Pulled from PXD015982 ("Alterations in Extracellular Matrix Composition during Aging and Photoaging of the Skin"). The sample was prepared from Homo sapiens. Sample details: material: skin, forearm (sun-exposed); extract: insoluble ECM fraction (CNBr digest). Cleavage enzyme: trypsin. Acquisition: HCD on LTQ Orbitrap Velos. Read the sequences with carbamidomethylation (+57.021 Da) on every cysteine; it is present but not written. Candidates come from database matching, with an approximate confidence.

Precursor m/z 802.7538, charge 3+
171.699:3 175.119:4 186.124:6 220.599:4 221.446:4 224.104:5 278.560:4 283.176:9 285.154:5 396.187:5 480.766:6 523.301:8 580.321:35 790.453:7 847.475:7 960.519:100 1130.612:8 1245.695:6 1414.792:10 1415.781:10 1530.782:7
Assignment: GPPGSAGAPGKDGLNGLP[Oxidation]GPIGPPGPR
Probability correct: 0.40
Labelled peaks:
171.699 3 ?
175.119 4 y_1
186.124 6 internal GK
220.599 4 ?
221.446 4 ?
224.104 5 ?
278.560 4 ?
283.176 9 internal PGK
285.154 5 internal GLN
396.187 5 b_5
480.766 6 y_10++
523.301 8 y_5
580.321 35 y_6
790.453 7 y_8
847.475 7 y_9
960.519 100 y_10
1130.612 8 y_12
1245.695 6 ?
1414.792 10 y_15
1415.781 10 ?
1530.782 7 ?